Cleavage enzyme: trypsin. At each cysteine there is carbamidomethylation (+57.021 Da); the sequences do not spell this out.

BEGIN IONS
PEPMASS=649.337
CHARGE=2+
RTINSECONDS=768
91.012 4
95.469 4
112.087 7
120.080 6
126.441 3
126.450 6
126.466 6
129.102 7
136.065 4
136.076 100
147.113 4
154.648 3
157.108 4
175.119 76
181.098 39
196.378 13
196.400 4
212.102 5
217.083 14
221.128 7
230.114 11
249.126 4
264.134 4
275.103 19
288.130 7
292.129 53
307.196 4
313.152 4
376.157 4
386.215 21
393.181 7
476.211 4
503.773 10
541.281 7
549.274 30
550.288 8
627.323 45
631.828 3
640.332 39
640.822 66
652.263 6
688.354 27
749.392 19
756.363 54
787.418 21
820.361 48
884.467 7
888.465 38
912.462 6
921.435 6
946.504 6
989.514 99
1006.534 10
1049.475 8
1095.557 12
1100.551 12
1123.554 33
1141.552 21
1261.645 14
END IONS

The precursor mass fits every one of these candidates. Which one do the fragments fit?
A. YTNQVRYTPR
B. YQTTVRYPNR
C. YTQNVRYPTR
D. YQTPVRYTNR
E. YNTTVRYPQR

Best fit: B
Matching the b and y ions to the spectrum gives 2 for A, 10 for B, 3 for C, 6 for D and 2 for E.

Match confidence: 0.99
Assigned peaks: 175.119 (y(1)) | 386.215 (y(3)) | 549.274 (y(4)) | 1006.534 (y(8)) | 503.773 (y(8)++) | 292.129 (b(2)) | 393.181 (b(3)) | 749.392 (b(6)) | 912.462 (b(7)) | 1123.554 (b(9)) | 157.108 (y(1)-H2O) | 688.354 (y(5)-NH3) | 787.418 (y(6)-NH3) | 888.465 (y(7)-NH3) | 989.514 (y(8)-NH3) | 275.103 (b(2)-NH3) | 376.157 (b(3)-NH3) | 476.211 (b(4)-H2O) | 264.134 (a(2)) | 884.467 (a(7)) | 1095.557 (a(9)) | 640.332 (precursor-H2O++) | 640.822 (precursor-NH3++) | 212.102 (int. PN) | 230.114 (int. QT) | 112.087 (Imm-R-NH3) | 136.076 (Imm-Y)